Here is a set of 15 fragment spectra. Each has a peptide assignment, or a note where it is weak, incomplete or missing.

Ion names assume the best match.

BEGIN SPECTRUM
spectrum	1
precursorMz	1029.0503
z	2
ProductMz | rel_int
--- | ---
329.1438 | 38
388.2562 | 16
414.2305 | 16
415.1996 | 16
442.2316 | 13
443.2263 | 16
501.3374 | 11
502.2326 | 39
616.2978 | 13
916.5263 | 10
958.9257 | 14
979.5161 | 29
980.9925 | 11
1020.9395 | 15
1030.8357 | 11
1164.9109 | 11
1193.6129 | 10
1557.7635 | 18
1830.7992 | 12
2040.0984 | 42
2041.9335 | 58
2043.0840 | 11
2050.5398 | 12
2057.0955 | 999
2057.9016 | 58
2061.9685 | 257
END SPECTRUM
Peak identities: 388.2562: y3, 501.3374: y4, 979.5161: y18++, 415.1996: b4, 502.2326: b5, 2057.0955: prec
Ranked matches:
  VPSMSPESTLLNAQTLIQK - very likely, 90%
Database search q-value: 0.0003

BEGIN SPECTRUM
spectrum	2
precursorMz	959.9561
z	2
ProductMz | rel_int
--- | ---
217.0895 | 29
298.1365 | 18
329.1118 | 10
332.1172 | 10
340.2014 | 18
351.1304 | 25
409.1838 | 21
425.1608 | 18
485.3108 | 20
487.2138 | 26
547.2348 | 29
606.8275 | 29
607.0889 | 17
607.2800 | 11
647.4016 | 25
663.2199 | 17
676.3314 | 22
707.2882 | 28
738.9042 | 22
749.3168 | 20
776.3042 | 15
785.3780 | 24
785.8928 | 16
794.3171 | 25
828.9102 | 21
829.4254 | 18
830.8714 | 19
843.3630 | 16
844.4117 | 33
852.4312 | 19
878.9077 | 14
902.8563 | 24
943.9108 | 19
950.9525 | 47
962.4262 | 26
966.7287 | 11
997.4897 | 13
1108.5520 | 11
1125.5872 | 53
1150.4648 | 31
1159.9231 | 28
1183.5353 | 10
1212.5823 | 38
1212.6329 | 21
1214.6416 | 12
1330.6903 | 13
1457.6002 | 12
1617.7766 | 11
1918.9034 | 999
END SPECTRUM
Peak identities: 485.3108: y4, 1125.5872: y9, 1212.6329: y10, 785.3780: y13++, 828.9102: y14++, 707.2882: b6, 794.3171: b7, 1108.5520: y9-NH3, 776.3042: b7-H2O, 950.9525: prec-H2O++, 1918.9034: prec
Ranked matches:
  FDSLEDSPEEREPLQK - very likely, 90%
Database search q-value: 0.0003

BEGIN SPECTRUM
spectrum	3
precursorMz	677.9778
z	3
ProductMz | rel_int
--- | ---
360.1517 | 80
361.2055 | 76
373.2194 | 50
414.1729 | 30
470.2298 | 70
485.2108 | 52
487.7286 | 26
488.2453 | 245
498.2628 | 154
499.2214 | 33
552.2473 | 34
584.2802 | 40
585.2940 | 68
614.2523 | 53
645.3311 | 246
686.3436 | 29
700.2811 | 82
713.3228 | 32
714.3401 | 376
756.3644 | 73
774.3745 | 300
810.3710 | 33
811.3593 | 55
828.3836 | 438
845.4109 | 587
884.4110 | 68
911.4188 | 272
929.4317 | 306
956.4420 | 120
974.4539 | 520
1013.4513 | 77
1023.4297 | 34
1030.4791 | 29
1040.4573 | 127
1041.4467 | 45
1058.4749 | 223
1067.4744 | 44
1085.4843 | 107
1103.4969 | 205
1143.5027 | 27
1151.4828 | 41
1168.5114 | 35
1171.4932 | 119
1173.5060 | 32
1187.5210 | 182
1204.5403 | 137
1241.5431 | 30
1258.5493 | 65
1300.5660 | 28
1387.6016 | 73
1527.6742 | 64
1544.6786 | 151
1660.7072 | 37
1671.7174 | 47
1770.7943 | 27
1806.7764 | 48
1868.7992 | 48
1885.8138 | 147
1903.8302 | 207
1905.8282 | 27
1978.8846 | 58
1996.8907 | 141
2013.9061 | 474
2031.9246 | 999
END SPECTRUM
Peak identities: 361.2055: y3, 498.2628: y4, 645.3311: y5, 774.3745: y6, 845.4109: y7, 974.4539: y8, 487.7286: y8++, 1103.4969: y9, 552.2473: y9++, 1204.5403: y10, 1544.6786: y13, 1806.7764: y15, 1903.8302: y16, 373.2194: b3, 488.2453: b4, 585.2940: b5, 714.3401: b6, 828.3836: b7, 929.4317: b8, 1058.4749: b9, 1187.5210: b10, 1258.5493: b11, 1387.6016: b12, 1671.7174: b14, 1770.7943: b15, 1885.8138: b16, 756.3644: y6-H2O, 956.4420: y8-H2O, 1085.4843: y9-H2O, 1300.5660: y11-H2O, 810.3710: b7-H2O, 811.3593: b7-NH3, 911.4188: b8-H2O, 1040.4573: b9-H2O, 1041.4467: b9-NH3, 1868.7992: b16-NH3, 686.3436: a6, 1030.4791: a9, 2031.9246: prec, 360.1517: int PFD, 414.1729: int EFH, 485.2108: int AEFH
Ranked matches:
  KPFDPENTEEAEFHVDK - near certain, 99%
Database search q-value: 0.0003

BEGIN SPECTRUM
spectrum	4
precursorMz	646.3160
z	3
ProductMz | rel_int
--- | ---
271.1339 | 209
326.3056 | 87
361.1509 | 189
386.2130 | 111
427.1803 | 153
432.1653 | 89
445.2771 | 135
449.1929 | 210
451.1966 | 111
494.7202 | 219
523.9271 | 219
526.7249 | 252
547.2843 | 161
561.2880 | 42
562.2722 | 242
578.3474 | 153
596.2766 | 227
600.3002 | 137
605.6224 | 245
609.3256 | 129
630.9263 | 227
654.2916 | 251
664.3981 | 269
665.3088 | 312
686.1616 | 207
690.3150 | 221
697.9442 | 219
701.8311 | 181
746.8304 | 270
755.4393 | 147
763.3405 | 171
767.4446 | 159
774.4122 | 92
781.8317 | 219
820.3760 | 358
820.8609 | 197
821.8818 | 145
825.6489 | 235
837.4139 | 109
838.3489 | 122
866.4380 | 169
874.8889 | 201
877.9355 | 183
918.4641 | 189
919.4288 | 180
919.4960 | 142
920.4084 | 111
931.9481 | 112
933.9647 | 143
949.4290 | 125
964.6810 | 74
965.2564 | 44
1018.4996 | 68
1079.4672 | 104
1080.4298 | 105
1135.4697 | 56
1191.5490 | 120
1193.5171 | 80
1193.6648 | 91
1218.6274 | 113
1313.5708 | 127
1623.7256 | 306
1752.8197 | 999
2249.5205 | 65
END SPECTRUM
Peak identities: 449.1929: y3, 562.2722: y4, 919.4288: y7, 1079.4672: y8, 665.3088: y10++, 746.8304: y11++, 820.3760: y12++, 1752.8197: y13, 445.2771: b4, 1018.4996: b8, 432.1653: y3-NH3
Ranked matches:
  AIIFYHIC(cam)DIELC(cam)NR - near certain, 99%
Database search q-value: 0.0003

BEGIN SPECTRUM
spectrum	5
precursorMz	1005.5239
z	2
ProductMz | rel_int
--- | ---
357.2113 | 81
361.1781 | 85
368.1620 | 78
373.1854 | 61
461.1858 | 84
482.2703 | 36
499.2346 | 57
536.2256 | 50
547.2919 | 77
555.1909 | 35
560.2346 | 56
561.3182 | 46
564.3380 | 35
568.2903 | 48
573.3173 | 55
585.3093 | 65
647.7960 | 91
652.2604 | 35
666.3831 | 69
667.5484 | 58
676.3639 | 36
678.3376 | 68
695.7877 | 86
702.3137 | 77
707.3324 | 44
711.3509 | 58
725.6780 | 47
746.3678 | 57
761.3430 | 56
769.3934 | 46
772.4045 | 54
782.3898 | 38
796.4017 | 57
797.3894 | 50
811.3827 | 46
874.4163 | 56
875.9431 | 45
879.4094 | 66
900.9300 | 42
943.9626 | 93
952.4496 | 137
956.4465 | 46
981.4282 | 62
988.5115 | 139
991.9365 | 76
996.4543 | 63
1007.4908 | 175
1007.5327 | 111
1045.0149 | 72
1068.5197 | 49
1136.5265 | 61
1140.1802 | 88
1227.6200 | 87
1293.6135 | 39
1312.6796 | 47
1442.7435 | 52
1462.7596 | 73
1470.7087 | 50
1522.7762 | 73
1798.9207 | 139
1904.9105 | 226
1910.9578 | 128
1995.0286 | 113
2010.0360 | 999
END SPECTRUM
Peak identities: 988.5115: y9, 1442.7435: y13, 1910.9578: y17, 568.2903: b5, 547.2919: b10++, 1522.7762: b14, 357.2113: y3-NH3, 585.3093: y5-H2O, 2010.0360: prec
Ranked matches:
  VIHMSLNNIASQVDNLNK - very likely, 90%
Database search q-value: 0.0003

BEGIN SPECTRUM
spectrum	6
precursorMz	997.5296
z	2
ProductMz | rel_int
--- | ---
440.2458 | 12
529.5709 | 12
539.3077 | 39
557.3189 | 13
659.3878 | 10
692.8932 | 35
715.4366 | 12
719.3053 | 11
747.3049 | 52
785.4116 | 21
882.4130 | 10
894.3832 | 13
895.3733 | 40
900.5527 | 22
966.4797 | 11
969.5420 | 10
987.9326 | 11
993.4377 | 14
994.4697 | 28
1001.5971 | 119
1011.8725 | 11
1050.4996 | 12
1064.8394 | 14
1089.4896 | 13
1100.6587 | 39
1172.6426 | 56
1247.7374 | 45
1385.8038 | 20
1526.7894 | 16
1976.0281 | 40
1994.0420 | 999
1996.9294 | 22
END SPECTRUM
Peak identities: 900.5527: y8, 1001.5971: y9, 1100.6587: y10, 1247.7374: y11, 692.8932: y12++, 747.3049: b6, 894.3832: b7, 993.4377: b8, 1994.0420: prec
Ranked matches:
  MSLDYHFVTPLTSLTIR - very likely, 90%
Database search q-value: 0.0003

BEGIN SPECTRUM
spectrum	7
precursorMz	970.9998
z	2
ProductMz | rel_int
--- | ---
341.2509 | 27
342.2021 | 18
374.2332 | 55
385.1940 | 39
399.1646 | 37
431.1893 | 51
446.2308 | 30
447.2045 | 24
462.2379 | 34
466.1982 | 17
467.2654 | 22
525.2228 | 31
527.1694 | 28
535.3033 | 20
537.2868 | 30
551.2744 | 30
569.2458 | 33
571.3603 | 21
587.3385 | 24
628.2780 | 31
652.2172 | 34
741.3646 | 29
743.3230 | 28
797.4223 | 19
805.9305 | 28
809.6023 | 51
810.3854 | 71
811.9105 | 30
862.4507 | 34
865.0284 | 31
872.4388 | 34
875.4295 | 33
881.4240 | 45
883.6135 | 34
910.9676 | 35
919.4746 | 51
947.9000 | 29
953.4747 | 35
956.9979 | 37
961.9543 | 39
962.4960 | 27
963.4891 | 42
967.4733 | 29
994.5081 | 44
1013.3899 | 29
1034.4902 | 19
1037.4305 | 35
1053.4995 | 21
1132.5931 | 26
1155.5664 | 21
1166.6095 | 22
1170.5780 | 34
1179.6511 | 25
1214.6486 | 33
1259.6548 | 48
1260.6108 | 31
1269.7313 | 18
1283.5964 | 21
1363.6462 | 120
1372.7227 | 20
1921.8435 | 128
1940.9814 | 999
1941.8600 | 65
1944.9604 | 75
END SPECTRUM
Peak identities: 1259.6548: y11, 1372.7227: y12, 805.9305: y14++, 569.2458: b5, 810.3854: b7, 881.4240: b8, 994.5081: b9, 797.4223: y14-NH3++, 875.4295: b16-NH3++, 1940.9814: prec
Ranked matches:
  MAQHTIQALQSELDSLR - very likely, 90%
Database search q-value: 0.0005

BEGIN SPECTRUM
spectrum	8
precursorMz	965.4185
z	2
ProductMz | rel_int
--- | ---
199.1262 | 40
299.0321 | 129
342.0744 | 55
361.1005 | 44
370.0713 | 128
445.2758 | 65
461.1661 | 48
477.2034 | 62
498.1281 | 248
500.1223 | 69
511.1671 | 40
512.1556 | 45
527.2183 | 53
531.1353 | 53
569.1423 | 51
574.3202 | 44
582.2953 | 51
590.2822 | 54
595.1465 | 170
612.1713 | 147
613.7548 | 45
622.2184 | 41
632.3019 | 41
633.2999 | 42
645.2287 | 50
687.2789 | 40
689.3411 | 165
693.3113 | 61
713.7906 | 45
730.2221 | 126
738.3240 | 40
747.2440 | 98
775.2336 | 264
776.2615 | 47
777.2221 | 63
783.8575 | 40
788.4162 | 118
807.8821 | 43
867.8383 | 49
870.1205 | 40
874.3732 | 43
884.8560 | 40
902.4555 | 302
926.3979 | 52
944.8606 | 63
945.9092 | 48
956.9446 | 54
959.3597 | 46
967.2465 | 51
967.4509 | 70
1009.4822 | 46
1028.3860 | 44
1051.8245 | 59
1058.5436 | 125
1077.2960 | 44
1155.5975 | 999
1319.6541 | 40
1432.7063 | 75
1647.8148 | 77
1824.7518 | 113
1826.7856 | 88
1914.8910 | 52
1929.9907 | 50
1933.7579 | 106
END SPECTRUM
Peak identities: 1058.5436: y10, 1155.5975: y11, 775.2336: b7, 747.2440: a7
Ranked matches:
  DEDDENGPKPNSDLEAGK - toss-up, 60%

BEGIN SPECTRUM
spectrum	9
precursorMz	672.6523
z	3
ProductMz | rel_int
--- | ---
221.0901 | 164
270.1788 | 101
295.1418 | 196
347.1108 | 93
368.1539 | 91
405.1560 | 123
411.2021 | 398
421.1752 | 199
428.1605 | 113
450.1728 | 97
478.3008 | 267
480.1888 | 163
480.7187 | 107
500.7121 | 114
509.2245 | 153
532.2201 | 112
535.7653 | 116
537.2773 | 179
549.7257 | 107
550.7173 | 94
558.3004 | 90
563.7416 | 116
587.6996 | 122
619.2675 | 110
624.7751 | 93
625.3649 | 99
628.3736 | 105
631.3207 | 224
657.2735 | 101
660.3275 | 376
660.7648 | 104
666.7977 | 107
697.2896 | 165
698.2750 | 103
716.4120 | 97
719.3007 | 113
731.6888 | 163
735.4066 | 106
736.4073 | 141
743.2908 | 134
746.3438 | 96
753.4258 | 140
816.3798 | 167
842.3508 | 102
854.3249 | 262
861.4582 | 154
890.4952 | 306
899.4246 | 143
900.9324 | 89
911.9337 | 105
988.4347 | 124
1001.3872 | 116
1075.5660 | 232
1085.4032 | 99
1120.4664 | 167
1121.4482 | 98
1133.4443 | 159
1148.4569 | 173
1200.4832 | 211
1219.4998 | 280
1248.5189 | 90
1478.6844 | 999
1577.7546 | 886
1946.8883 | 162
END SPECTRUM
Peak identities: 478.3008: y4, 625.3649: y5, 753.4258: y6, 890.4952: y7, 1075.5660: y9, 631.3207: y11++, 1478.6844: y13, 1577.7546: y14, 899.4246: y16++, 736.4073: y6-NH3, 480.1888: int GYVC(cam)
Ranked matches:
  AFGYVC(cam)GGEGQHQFFAIK - near certain, 99%
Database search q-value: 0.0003

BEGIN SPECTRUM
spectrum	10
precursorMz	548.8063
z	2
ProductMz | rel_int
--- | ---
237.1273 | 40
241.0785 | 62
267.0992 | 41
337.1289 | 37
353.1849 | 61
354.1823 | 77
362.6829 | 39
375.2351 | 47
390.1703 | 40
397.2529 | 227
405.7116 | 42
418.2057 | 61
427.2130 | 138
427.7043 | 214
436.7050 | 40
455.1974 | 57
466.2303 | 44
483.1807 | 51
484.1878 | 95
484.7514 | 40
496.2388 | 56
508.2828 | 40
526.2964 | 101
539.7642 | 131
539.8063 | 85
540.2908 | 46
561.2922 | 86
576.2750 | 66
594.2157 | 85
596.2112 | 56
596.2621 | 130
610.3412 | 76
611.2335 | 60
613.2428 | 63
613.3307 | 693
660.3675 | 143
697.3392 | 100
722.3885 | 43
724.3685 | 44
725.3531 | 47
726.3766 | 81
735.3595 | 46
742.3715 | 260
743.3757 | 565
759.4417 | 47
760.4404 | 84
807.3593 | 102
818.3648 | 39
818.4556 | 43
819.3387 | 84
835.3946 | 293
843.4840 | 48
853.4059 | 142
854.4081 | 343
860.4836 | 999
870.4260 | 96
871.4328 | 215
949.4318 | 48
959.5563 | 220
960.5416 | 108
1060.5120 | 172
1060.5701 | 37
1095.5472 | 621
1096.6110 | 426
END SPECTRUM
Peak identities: 375.2351: y3, 561.2922: y5, 660.3675: y6, 759.4417: y7, 860.4836: y8, 959.5563: y9, 722.3885: b7, 539.8063: prec-H2O++, 540.2908: prec-NH3++, 1096.6110: prec
Ranked matches:
  HVTVVGELSR - near certain, 99%
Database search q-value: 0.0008

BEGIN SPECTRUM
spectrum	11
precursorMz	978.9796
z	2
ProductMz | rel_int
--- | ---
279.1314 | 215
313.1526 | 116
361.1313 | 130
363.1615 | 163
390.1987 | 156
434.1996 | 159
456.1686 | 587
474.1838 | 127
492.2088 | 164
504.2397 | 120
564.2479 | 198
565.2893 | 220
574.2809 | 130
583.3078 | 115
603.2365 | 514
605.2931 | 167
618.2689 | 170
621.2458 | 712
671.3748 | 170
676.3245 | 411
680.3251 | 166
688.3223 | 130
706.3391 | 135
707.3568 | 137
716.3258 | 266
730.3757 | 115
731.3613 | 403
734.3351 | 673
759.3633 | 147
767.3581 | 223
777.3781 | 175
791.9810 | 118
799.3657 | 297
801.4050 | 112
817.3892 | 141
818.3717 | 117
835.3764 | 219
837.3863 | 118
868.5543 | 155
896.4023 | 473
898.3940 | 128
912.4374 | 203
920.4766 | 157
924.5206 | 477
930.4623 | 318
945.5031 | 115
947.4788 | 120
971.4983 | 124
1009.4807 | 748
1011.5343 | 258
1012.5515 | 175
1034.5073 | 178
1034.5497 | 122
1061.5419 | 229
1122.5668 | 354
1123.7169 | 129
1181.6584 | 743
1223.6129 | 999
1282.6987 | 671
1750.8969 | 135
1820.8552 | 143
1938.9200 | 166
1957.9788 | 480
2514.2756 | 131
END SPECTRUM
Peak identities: 767.3581: y6, 896.4023: y7, 1009.4807: y8, 1061.5419: b9, 777.3781: b13++, 930.4623: b8-H2O
Ranked matches:
  YLVRSDDVIETVYNDR - likely, 70%
  SRSSSVGSSSSYPISSAGPR picked at isotope +1 - long shot, 10%

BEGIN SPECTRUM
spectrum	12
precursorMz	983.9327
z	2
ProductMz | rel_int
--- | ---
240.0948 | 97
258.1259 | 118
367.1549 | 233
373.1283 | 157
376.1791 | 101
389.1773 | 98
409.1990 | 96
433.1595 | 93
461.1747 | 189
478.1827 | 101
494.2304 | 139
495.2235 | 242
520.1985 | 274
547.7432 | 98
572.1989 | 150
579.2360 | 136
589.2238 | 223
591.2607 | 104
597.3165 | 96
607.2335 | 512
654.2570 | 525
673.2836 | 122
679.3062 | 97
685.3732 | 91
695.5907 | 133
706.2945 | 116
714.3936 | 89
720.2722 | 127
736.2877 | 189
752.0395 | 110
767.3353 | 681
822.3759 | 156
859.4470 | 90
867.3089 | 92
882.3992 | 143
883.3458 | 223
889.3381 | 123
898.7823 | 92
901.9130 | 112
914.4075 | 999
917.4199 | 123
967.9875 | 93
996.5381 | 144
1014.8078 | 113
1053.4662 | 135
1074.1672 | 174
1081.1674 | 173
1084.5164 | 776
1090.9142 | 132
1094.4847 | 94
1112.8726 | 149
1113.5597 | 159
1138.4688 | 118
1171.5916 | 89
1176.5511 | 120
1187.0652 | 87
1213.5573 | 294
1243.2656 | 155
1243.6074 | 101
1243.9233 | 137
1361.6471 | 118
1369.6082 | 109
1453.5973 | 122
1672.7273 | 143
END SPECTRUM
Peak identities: 494.2304: y4, 654.2570: y5, 767.3353: y6, 914.4075: y7, 1084.5164: y9, 1213.5573: y10, 607.2335: b5, 883.3458: b7, 1053.4662: b9, 589.2238: b5-H2O, 736.2877: b6-H2O, 579.2360: a5
Ranked matches:
  FSDQEFEVAFLC(cam)SMEK - very likely, 90%
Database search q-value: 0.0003

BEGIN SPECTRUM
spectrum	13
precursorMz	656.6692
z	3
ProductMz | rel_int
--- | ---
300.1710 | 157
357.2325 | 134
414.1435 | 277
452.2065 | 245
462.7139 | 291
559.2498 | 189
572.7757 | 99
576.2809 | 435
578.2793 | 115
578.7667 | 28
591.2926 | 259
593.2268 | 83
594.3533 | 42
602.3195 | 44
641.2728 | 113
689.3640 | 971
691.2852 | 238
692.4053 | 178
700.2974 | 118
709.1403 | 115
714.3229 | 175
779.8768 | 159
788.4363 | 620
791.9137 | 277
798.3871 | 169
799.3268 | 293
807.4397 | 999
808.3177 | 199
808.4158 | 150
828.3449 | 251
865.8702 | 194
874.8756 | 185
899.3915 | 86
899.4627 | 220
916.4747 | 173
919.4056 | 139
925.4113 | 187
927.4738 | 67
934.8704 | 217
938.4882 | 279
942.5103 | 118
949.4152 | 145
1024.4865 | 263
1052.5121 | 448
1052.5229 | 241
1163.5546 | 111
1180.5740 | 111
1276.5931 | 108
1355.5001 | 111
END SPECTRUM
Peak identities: 576.2809: y4, 689.3640: y5, 788.4363: y6, 916.4747: y7, 1276.5931: y10, 692.4053: b7, 807.4397: b8, 938.4882: b9, 1052.5229: b10, 1180.5740: b11, 559.2498: y4-NH3, 899.4627: y7-NH3, 572.7757: y9-NH3++, 798.3871: y14-NH3++, 1163.5546: b11-NH3, 300.1710: int IW
Ranked matches:
  KVQPPAADMNQVIWDQK - very likely, 90%
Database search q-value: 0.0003

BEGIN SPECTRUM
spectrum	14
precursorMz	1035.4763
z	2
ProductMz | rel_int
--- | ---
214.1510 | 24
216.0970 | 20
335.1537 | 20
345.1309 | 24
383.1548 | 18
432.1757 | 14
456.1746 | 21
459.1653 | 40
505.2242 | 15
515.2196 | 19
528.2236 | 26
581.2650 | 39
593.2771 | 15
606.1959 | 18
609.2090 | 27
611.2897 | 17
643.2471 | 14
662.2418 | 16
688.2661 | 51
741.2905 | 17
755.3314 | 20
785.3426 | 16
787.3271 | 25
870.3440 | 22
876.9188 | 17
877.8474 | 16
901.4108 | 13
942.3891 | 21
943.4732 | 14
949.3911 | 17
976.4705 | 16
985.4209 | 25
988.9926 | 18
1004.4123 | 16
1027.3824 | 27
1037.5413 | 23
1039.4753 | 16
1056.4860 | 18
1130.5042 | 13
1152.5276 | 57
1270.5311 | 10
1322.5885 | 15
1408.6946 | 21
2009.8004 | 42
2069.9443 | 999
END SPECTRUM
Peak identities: 593.2771: y5, 1152.5276: y10, 1408.6946: y12, 876.9188: y15++, 515.2196: b5-H2O, 2069.9443: prec
Ranked matches:
  TTDTNEQKPGELYDTAMR - toss-up, 60%

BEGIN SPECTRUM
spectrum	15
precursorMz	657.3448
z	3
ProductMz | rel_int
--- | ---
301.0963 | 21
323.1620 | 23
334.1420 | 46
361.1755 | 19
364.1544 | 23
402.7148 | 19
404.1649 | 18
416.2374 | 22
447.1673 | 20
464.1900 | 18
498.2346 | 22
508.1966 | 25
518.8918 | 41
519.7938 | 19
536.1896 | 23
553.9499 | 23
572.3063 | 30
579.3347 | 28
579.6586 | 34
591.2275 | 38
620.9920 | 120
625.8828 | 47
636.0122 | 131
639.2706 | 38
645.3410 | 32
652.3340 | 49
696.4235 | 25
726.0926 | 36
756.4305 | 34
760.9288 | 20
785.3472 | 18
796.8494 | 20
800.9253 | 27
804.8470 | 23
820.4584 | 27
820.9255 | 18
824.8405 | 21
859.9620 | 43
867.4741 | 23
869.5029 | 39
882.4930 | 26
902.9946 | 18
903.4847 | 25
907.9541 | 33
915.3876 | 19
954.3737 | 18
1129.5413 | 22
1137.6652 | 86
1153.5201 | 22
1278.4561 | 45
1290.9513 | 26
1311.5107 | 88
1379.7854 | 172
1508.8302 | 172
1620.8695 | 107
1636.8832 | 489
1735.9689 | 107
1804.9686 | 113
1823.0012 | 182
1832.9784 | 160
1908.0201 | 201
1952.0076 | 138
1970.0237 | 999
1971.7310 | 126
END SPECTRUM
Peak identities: 519.7938: y8++, 1137.6652: y9, 625.8828: y10++, 1379.7854: y11, 1508.8302: y12, 1636.8832: y13, 1735.9689: y14, 1823.0012: y15, 334.1420: b3, 859.9620: y14-NH3++, 1804.9686: y15-H2O, 902.9946: y15-H2O++, 903.4847: y15-NH3++, 1129.5413: b10-H2O, 636.0122: prec-CH4SO+++, 1970.0237: prec
Ranked matches:
  M(ox)SVQEEIVSKHNQLRR - near certain, 99%
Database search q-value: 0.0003

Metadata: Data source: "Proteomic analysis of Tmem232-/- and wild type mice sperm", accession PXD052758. In terms of species, the sample is from Mus musculus. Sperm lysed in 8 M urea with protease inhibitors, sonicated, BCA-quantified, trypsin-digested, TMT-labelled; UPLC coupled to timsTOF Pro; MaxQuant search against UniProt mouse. Proteins were digested with trypsin. Data were collected on timsTOF Pro. Charge deconvolution was applied to those fragments whose charge was readable.